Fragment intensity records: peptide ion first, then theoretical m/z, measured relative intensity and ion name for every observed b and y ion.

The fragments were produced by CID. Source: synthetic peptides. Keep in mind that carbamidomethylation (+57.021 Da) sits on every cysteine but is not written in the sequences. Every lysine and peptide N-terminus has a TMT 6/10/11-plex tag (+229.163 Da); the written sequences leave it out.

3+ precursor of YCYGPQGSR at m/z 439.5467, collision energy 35
<peaks>
    544.284 | 100 [y5]
    553.264 | 96 [b2]
    601.305 | 74 [y6]
    382.688 | 70 [y7(2+)]
    301.156 | 47 [y6(2+)]
    272.646 | 43 [y5(2+)]
    764.369 | 35 [y7]
    319.172 | 34 [y3]
    716.328 | 20 [b3]
    462.703 | 18 [y8(2+)]
    773.349 | 17 [b4]
    175.119 | 16 [y1]
    447.231 | 12 [y4]
    262.151 | 5 [y2]
    393.234 | 5 [b1]
    131.579 | 3 [y2(2+)]
    224.119 | 2 [y4(2+)]
</peaks>

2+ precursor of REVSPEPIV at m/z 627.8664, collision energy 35
<peaks>
    569.327 | 100 [b8(2+)]
    512.785 | 93 [b7(2+)]
    464.258 | 61 [b6(2+)]
    927.510 | 43 [b6]
    328.223 | 14 [y3]
    701.414 | 7 [b4]
    554.318 | 6 [y5]
    614.382 | 5 [b3]
    515.314 | 4 [b2]
    386.271 | 3 [b1]
    399.737 | 2 [b5(2+)]
    641.350 | 2 [y6]
    231.170 | 1 [y2]
    351.211 | 1 [b4(2+)]
    1024.562 | 1 [b7]
    1137.646 | 1 [b8]
</peaks>

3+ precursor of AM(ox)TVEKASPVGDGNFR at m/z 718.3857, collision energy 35
<peaks>
    830.953 | 100 [b12(2+)]
    493.252 | 78 [y4]
    646.868 | 22 [b8(2+)]
    688.878 | 22 [y11(2+)]
    861.421 | 22 [y8]
    603.352 | 11 [b7(2+)]
    744.928 | 11 [b10(2+)]
    802.933 | 11 [y13(2+)]
</peaks>

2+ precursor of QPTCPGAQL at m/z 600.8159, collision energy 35
<peaks>
    716.360 | 100 [b4]
    485.272 | 62 [y5]
    941.471 | 32 [b7]
    358.229 | 15 [b1]
    843.403 | 13 [y8]
    556.329 | 12 [b3]
    260.160 | 10 [y2]
    645.302 | 8 [y6]
    870.434 | 4 [b6]
</peaks>

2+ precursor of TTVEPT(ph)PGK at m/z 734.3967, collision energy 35
<peaks>
    530.350 | 100 [y3]
    660.377 | 51 [b4]
    531.334 | 26 [b3]
    808.417 | 18 [y5]
    376.276 | 14 [y1]
    711.364 | 10 [y4]
    938.443 | 5 [b6]
    432.266 | 4 [b2]
    1092.518 | 3 [b8]
    331.218 | 2 [b1]
    433.297 | 2 [y2]
    1137.575 | 2 [y8]
    937.459 | 1 [y6]
    1036.528 | 1 [y7]
</peaks>

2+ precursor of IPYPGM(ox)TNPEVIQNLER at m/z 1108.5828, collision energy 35
<peaks>
    937.459 | 100 [y16(2+)]
    807.401 | 99 [y14(2+)]
    1873.911 | 70 [y16]
    343.254 | 42 [b1]
    603.370 | 38 [b3]
    1097.595 | 27 [y9]
    1613.795 | 23 [y14]
    772.431 | 19 [y6]
    871.500 | 17 [y7]
    1211.638 | 16 [y10]
    659.347 | 12 [y5]
    1312.686 | 11 [y11]
    888.933 | 10 [y15(2+)]
    1444.734 | 7 [b11]
    531.289 | 6 [y4]
    440.307 | 5 [b2]
    757.445 | 4 [b5]
    1000.542 | 4 [y8]
    1345.666 | 4 [b10]
    758.875 | 3 [y13(2+)]
    904.480 | 3 [b6]
    1005.528 | 3 [b7]
    1119.571 | 3 [b8]
    1516.742 | 3 [y13]
    1557.818 | 3 [b12]
    417.246 | 2 [y3]
    1216.623 | 2 [b9]
    1459.721 | 2 [y12]
    700.423 | 1 [b4]
    1685.877 | 1 [b13]
    1776.859 | 1 [y15]
    1913.004 | 1 [b15]
</peaks>